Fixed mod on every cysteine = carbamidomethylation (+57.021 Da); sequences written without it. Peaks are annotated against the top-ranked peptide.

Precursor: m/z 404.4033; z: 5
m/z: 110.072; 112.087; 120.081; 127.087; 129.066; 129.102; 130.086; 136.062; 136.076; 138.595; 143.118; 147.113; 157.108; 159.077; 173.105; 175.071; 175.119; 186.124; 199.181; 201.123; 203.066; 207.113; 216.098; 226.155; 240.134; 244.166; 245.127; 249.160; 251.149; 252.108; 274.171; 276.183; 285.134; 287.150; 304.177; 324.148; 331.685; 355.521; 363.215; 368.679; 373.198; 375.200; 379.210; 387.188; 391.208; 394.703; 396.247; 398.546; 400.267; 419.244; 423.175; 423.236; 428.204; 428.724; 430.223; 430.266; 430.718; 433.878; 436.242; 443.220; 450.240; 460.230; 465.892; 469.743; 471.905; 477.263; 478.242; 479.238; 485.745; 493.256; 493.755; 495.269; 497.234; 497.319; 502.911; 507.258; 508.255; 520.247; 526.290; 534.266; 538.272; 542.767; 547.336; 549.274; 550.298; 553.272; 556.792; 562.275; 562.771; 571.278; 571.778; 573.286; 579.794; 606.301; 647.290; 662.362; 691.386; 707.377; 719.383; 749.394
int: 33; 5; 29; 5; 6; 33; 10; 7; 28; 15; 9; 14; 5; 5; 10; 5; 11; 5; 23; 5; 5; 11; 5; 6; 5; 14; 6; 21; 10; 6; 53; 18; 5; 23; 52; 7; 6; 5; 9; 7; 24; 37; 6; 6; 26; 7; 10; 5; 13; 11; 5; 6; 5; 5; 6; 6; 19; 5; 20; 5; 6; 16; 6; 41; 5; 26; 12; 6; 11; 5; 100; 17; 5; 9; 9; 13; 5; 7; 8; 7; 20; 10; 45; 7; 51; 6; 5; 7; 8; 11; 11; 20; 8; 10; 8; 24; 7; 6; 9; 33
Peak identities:
imm H: 110.072
imm R-NH3: 112.087
imm F: 120.081
y1-H2O: 129.102
y1-NH3: 130.086
y1: 147.113
int SS: 175.071
int SD: 203.066
int SQ: 216.098
y2-H2O: 226.155
y2: 244.166
int IH: 251.149
int HN: 252.108
y4(2+): 274.171
a2: 276.183
b2-NH3: 287.150
b2: 304.177
y5(2+): 331.685
a3: 363.215
b3-H2O: 373.198
y6(2+): 375.200
int QIH: 379.210
b3: 391.208
y3: 400.267
int HNNG: 423.175
b7(2+): 428.724
y7-H2O(2+): 430.223
y7-NH3(2+): 430.718
y11(3+): 433.878
b4-H2O: 460.230
b4: 478.242
int IHNN: 479.238
b8(2+): 485.745
b9(2+): 542.767
y4: 547.336
b10-H2O(2+): 562.275
b10-NH3(2+): 562.771
b10(2+): 571.278
b10(2+) 13C: 571.778
b5: 606.301
y5: 662.362
a6: 691.386
b6: 719.383
y6: 749.394
Match: RFSSQIHNNGQSDFRPK
Chance of being right: 99%
Could also be: nothing close
Mods: none; Molecular formula: C86H132N30O27; Theoretical neutral mass: 2016.9878 Da; Precursor error: -3.8 ppm; Intensity explained: 51%; Cleavages seen: 15 of 16; Species: Homo sapiens

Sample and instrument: The origin of the sample is Homo sapiens. Fragmentation technique: HCD.